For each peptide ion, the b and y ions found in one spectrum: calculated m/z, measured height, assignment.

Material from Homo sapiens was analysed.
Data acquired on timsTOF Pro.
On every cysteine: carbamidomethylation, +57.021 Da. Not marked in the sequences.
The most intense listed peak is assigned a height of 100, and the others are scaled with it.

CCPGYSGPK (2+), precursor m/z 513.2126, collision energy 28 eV
244.166=27 (y2)
301.187=25 (y3)
321.069=23 (b2)
388.219=31 (y4)
475.143=18 (b4)
551.282=32 (y5)
608.304=18 (y6)
705.357=100 (y7)
865.387=16 (y8)

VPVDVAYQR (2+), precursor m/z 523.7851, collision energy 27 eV
411.224=99 (b4)
466.241=23 (y3)
537.278=44 (y4)
636.346=48 (y5)
744.393=21 (b7)
751.373=100 (y6)
850.442=69 (y7)
872.451=22 (b8)
947.495=26 (y8)

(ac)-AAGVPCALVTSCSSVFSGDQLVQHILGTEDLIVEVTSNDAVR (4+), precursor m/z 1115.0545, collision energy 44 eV
242.114=46 (b3)
341.182=28 (b4)
431.225=64 (y8^2)
438.235=17 (b5)
460.251=100 (y4)
574.294=15 (y5)
661.326=22 (y6)
762.374=49 (y7)
990.485=26 (y9)
1089.553=7 (y10)
1202.638=29 (y11)
1361.206=42 (y25^2)
1403.629=16 (b14)
1478.257=17 (y27^2)
1559.791=16 (y14)

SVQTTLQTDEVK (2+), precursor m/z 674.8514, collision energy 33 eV
187.108=51 (b2)
315.166=51 (b3)
375.224=53 (y3)
416.214=49 (b4)
490.251=64 (y4)
591.298=58 (y5)
630.346=25 (b6)
719.357=99 (y6)
832.441=47 (y7)
933.489=74 (y8)
1034.536=100 (y9)
1162.595=52 (y10)

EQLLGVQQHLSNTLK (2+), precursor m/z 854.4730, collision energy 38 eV
260.197=36 (y2)
371.193=21 (b3)
475.287=65 (y4)
484.277=23 (b4)
541.298=57 (b5)
562.320=76 (y5)
640.366=21 (b6)
675.404=9 (y6)
768.425=100 (b7)
812.462=18 (y7)
940.521=19 (y8)
1033.542=36 (b9)
1068.580=31 (y9)
1146.627=42 (b10)
1167.648=30 (y10)
1224.670=36 (y11)
1233.659=19 (b11)
1337.754=10 (y12)

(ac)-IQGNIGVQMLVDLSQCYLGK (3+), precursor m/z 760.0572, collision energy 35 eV
428.205=88 (y7^2)
484.747=37 (y8^2)
625.330=100 (b6)
852.457=28 (b8)
855.403=45 (y7)
968.487=53 (y8)
969.495=58 (y17^2)
983.498=45 (b9)
1195.650=43 (b11)
1310.677=46 (b12)

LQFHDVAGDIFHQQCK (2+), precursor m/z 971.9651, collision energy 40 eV
526.277=55 (b4)
563.261=83 (y4)
641.304=87 (b5)
700.320=26 (y5)
740.373=19 (b6)
811.410=43 (b7)
847.388=38 (y6)
868.431=21 (b8)
960.472=38 (y7)
983.458=74 (b9)
1132.520=100 (y9)
1203.557=43 (y10)
1243.611=47 (b11)
1302.626=72 (y11)
1380.670=79 (b12)
1417.653=51 (y12)

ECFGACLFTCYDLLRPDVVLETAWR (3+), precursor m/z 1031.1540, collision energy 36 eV
290.081=41 (b2)
432.235=67 (y3)
437.149=9 (b3)
533.283=46 (y4)
565.208=46 (b5)
671.367=74 (y11^2)
725.238=25 (b6)
727.909=44 (y12^2)
784.451=67 (y13^2)
838.322=21 (b7)
1003.512=74 (y16^2)
1054.036=67 (y17^2)
1127.570=22 (y18^2)
1184.112=19 (y19^2)
1185.626=41 (y10)
1264.127=100 (y20^2)
1299.646=72 (y21^2)
1328.156=39 (y22^2)
1401.691=46 (y23^2)
1524.559=9 (b12)
1567.896=9 (y13)

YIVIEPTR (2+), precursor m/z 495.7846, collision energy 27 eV
277.155=50 (b2)
373.219=71 (y3)
376.223=43 (b3)
489.307=46 (b4)
502.262=20 (y4)
615.346=50 (y5)
618.350=21 (b5)
714.414=100 (y6)
715.403=35 (b6)
827.499=43 (y7)

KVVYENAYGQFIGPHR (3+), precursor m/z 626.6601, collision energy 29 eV
290.172=27 (y5^2)
312.178=36 (y2)
327.239=10 (b3)
363.706=9 (y6^2)
402.716=18 (b7^2)
409.231=60 (y3)
427.735=26 (y7^2)
456.246=29 (y8^2)
466.252=87 (y4)
484.248=38 (b8^2)
490.302=13 (b4)
512.759=26 (b9^2)
537.778=21 (y9^2)
573.296=41 (y10^2)
576.788=8 (b10^2)
579.336=100 (y5)
619.345=19 (b5)
630.318=27 (y11^2)
650.322=22 (b11^2)
694.839=27 (y12^2)
726.405=49 (y6)
733.388=15 (b6)
735.375=36 (b13^2)
776.371=34 (y13^2)
804.425=63 (b7)
825.905=44 (y14^2)
852.431=17 (b15^2)
854.463=24 (y7)
875.439=25 (y15^2)
911.485=45 (y8)
967.488=18 (b8)
1024.510=22 (b9)
1074.548=36 (y9)
1152.568=19 (b10)
1259.628=12 (y11)
1299.637=9 (b11)
1412.721=8 (b12)
1469.742=8 (b13)

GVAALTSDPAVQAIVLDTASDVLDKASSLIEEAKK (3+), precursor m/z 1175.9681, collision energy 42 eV
412.255=51 (b5)
513.303=31 (b6)
715.362=27 (b8)
1181.616=55 (b13)
1208.663=61 (y23^2)
1272.692=100 (y24^2)
1406.271=30 (y27^2)
1463.785=78 (y28^2)
1507.301=75 (y29^2)
1557.824=75 (y30^2)